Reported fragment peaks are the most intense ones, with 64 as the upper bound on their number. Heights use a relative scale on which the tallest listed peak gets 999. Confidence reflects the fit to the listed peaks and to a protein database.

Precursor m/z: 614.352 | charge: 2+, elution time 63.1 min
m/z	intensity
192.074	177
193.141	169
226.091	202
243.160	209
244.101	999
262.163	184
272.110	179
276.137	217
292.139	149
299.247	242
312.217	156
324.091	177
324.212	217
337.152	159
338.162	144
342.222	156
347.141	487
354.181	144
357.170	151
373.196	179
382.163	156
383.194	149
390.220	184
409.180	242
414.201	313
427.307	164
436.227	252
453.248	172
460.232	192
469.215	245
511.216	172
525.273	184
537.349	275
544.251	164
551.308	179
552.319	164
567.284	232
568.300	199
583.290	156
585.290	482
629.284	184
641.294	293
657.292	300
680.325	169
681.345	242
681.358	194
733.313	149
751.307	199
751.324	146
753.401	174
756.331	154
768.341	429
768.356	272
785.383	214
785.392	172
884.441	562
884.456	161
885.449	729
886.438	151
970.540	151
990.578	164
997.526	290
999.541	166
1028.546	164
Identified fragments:
ion	m/z
b4	414.201
b6 +EN	657.292
b7 +K	785.383
b8 +V	884.441
b9 +L	997.526
b7-NH3	768.356
Peptide matches:
1. DALNENKVLVL (0.90)
Modifications: none
Monoisotopic mass: 1226.6871 Da
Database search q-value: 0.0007
Neutral mass: 1226.689 Da

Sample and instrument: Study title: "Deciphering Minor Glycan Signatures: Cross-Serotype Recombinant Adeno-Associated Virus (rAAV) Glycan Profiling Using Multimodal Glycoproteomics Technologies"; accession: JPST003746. Experimental condition: organism: adeno-associated virus (recombinant vector); strain: AAV serotype 5; material: purified recombinant AAV vector preparation. Digestion: Asp-N. Instrument | timsTOF fleX MALDI-2.